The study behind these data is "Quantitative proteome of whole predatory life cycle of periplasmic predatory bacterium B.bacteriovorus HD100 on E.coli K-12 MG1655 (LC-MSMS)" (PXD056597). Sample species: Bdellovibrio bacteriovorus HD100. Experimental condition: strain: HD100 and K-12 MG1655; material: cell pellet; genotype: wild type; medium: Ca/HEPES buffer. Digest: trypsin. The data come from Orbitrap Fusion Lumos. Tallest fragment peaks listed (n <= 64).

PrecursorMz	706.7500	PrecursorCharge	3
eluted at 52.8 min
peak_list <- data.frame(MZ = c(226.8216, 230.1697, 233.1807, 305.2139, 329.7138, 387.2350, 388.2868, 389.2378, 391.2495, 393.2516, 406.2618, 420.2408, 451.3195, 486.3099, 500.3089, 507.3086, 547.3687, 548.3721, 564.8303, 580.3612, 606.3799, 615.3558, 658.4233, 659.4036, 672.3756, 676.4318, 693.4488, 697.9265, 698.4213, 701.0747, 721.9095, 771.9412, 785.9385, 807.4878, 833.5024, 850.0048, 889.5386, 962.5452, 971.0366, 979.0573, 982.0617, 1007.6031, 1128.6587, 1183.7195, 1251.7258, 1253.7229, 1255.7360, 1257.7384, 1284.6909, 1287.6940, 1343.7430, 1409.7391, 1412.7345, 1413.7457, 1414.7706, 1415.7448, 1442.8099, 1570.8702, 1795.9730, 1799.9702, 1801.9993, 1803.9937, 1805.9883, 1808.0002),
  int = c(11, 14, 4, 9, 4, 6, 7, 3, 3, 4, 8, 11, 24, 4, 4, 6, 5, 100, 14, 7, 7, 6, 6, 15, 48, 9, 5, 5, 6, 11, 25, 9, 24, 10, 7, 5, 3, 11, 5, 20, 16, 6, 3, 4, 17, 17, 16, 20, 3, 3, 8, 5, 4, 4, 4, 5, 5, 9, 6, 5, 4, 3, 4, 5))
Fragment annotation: [(451.3195, "y1 +K(+304.21)"), (548.3721, "y2 +P"), (676.4318, "y3 +Q"), (889.5386, "y5 +NV"), (850.0048, "y9++"), (420.2408, "b1 +(+304.21)-D"), (500.3089, "b3++ +K(+304.21)F"), (1128.6587, "b4 +E"), (564.8303, "b4++"), (615.3558, "b5++ +T"), (1343.7430, "b6 +N"), (672.3756, "b6++"), (1442.8099, "b7 +V"), (721.9095, "b7++"), (1570.8702, "b8 +Q"), (785.9385, "b8++"), (658.4233, "y3-H2O"), (659.4036, "y3-NH3"), (701.0747, "precursor-NH3+++"), (305.2139, "intact tag")]
Peptide: (+304.21)-DK(+304.21)FETNVQPK(+304.21), almost certain
Mass error: -1.0 ppm; Matched intensity: 51%; Bonds covered: 8 of 9; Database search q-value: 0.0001; Precursor neutral mass: 2117.228 Da